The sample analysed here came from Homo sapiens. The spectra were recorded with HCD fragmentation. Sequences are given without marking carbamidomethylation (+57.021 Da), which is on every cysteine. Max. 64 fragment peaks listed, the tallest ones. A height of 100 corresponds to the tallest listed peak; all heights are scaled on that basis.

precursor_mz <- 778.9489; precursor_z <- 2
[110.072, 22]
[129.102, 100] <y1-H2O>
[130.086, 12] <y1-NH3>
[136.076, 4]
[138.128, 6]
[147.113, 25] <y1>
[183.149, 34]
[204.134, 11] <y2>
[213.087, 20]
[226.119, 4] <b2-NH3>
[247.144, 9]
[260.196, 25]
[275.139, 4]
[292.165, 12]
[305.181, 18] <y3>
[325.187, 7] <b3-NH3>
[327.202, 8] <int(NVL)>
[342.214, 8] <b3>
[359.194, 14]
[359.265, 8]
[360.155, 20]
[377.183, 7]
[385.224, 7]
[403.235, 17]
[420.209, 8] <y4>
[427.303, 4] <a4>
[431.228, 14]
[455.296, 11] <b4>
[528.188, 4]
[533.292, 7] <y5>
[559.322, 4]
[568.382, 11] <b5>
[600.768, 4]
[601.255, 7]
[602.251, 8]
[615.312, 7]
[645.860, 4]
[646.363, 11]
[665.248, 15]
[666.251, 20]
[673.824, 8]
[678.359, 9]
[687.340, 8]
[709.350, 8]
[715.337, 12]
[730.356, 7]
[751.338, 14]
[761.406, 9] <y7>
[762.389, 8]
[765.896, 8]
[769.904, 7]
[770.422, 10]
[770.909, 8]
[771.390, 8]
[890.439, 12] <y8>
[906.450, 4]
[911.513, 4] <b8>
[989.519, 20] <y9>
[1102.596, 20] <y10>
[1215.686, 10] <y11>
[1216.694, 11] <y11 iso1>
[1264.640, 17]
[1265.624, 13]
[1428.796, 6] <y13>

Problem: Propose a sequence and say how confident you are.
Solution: KNVLIVEDIIDTGK
Match probability: 0.99
Other candidates: nothing close